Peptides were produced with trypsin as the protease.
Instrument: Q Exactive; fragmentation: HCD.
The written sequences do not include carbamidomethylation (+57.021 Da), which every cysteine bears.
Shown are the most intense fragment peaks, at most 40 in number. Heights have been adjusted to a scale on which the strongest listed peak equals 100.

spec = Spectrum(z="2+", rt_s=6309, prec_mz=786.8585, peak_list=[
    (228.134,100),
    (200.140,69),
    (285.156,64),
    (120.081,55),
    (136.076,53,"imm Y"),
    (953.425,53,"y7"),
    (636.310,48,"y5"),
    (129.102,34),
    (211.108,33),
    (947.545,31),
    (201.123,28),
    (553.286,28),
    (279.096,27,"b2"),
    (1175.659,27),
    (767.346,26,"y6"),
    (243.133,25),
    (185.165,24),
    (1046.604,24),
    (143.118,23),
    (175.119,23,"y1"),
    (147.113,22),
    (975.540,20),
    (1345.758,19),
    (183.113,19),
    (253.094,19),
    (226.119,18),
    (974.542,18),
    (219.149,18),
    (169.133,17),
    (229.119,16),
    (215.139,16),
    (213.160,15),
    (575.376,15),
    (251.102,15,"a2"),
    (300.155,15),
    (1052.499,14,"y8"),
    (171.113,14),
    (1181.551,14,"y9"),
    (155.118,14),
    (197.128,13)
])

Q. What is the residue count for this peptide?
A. Number of residues: 12.

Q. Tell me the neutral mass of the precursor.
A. From (m/z − 1.00728) × 2 we get 1571.702 Da.

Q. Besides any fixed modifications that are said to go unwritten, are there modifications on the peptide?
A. None to report.

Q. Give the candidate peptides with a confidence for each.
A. YDIEVWMPSYNR
Confidence: near certain, 99%
Could also be: nothing close

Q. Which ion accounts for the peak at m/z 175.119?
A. m/z 175.119 is identified as y1, representing the last residue (R), charge 1+.

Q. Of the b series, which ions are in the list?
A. b2.